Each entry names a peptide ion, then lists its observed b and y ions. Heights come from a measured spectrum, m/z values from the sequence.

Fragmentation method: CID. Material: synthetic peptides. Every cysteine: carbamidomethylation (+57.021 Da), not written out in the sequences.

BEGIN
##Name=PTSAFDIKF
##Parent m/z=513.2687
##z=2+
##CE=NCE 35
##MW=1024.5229
166.086:24 y1
199.108:15 b2
261.650:2 y4++
286.140:2 b3
294.181:21 y2
357.177:9 b4
370.703:2 y6++
407.265:88 y3
430.729:28 b8++
464.742:1 y8++
504.245:86 b5
522.292:5 y4
619.272:100 b6
669.361:15 y5
732.356:33 b7
740.398:9 y6
827.430:56 y7
860.451:32 b8
928.477:16 y8
END

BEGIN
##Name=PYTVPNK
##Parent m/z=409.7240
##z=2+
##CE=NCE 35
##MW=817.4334
147.113:3 y1
261.156:31 y2
358.208:31 y3
361.198:3 y6++
362.171:9 b3
457.277:9 y4
461.239:7 b4
558.325:100 y5
672.335:3 b6
721.388:22 y6
END

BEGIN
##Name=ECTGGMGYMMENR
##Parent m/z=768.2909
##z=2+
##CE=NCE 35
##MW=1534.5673
289.162:11 y2
290.081:5 b2
391.128:1 b3
418.204:22 y3
448.150:1 b4
505.171:2 b5
549.245:46 y4
573.230:3 y10++
623.754:16 y11++
636.212:9 b6
680.285:64 y5
693.233:4 b7
703.770:4 y12++
843.349:21 y6
856.296:6 b8
900.370:100 y7
987.337:6 b9
1031.411:17 y8
1088.432:17 y9
1118.377:4 b10
1145.454:20 y10
1246.501:22 y11
1247.420:13 b11
1361.463:2 b12
END

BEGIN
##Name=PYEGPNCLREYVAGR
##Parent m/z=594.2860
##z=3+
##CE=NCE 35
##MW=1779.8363
261.123:9 b2
390.166:7 b3
425.730:1 y7++
447.187:2 b4
482.272:1 y8++
562.287:3 y9++
565.309:2 y5
667.835:15 y11++
696.346:60 y12++
760.867:100 y13++
842.399:37 y14++
END

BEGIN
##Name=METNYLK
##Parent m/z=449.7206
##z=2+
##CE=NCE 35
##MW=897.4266
147.113:5 y1
260.197:4 y2
261.090:36 b2
362.138:2 b3
423.260:2 y3
537.303:6 y4
638.351:100 y5
639.244:16 b5
752.328:9 b6
767.393:44 y6
END

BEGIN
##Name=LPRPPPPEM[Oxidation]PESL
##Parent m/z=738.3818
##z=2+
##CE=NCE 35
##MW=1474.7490
367.245:18 b3
442.753:1 b8++
445.229:41 y4
464.298:2 b4
516.271:10 b9++
561.351:3 b5
564.797:3 b10++
592.265:10 y5
629.318:53 b11++
633.313:3 y11++
658.404:12 b6
672.834:61 b12++
681.840:41 y12++
755.456:1 b7
818.360:7 y7
884.499:21 b8
915.413:8 y8
1012.466:4 y9
1031.534:100 b9
1109.518:34 y10
1257.630:2 b11
1265.620:5 y11
END

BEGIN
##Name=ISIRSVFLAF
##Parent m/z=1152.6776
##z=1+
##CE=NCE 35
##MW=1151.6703
470.309:14 b4
497.276:1 y4
557.341:6 b5
656.409:6 b6
803.477:16 b7
839.477:14 y7
916.561:28 b8
952.561:18 y8
987.599:100 b9
1039.594:3 y9
END

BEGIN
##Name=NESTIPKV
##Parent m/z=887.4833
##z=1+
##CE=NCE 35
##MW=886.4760
331.125:3 b3
343.234:100 y3
432.173:6 b4
456.318:8 y4
545.257:12 b5
557.366:5 y5
642.309:1 b6
644.398:30 y6
770.404:4 b7
773.440:3 y7
END

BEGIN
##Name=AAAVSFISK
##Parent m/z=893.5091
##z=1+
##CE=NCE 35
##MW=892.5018
313.187:10 b4
347.229:29 y3
400.219:13 b5
494.297:45 y4
547.287:70 b6
581.329:100 y5
660.372:62 b7
680.398:43 y6
747.404:23 b8
751.435:41 y7
822.472:4 y8
END

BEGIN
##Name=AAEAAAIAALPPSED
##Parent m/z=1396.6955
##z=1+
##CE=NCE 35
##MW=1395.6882
485.235:2 b6
544.225:32 y5
598.320:5 b7
657.309:3 y6
669.357:15 b8
728.346:1 y7
740.394:55 b9
799.383:3 y8
853.478:100 b10
950.531:2 b11
983.504:1 y10
1263.658:8 b14
END

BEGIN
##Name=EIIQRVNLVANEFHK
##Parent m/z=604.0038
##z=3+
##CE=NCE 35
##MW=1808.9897
216.124:2 y3++
243.134:5 b2
284.172:3 y2
337.666:11 y5++
356.218:4 b3
370.227:6 b6++
373.185:10 y6++
422.719:12 y7++
427.248:5 b7++
431.240:7 y3
479.261:3 y8++
483.790:13 b8++
484.277:7 b4
533.324:8 b9++
536.283:5 y9++
560.283:11 y4
568.843:6 b10++
585.817:14 y10++
640.378:2 b5
663.867:22 y11++
674.326:27 y5
690.386:4 b12++
727.897:27 y12++
739.446:3 b6
745.363:100 y6
763.920:3 b13++
784.439:90 y13++
832.449:18 b14++
844.431:34 y7
853.489:6 b7
957.515:7 y8
966.573:8 b8
1065.641:2 b9
1071.558:5 y9
END

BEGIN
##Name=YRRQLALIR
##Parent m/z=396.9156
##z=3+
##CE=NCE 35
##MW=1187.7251
175.119:40 y1
201.147:4 y3++
236.666:3 y4++
238.640:36 b3++
288.203:48 y2
293.208:2 y5++
302.669:27 b4++
320.172:6 b2
357.237:3 y6++
359.211:11 b5++
401.287:39 y3
435.288:38 y7++
451.272:100 b7++
472.324:91 y4
476.273:12 b3
507.814:60 b8++
513.338:5 y8++
585.408:28 y5
713.467:13 y6
901.537:3 b7
END

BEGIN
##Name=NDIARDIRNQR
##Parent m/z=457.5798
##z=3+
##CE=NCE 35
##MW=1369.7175
175.119:6 y1
230.077:3 b2
287.164:2 y4++
303.178:1 y2
343.161:6 b3
343.706:100 y5++
399.709:1 b7++
401.220:3 y6++
414.198:4 b4
417.220:2 y3
514.789:6 y8++
570.299:4 b5
571.331:10 y9++
598.810:8 b10++
628.845:1 y10++
685.326:26 b6
686.406:9 y5
END

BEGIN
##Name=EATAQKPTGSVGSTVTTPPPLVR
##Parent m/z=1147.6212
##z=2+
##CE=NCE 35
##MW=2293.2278
484.324:2 y4
501.230:2 b5
581.377:4 y5
629.325:2 b6
678.430:64 y6
779.477:8 y7
833.462:2 y17++
880.525:10 y8
897.510:14 y18++
961.539:1 y19++
971.479:2 b10
979.594:5 y9
997.057:8 y20++
1047.581:5 y21++
1070.548:3 b11
1080.641:4 y10
1083.100:23 y22++
1127.569:2 b12
1167.673:4 y11
1214.601:2 b13
1224.695:21 y12
1315.649:3 b14
1323.763:9 y13
1410.795:5 y14
1414.717:6 b15
1467.817:8 y15
1515.765:3 b16
1568.864:4 y16
1616.813:19 b17
1665.917:100 y17
1794.012:5 y18
END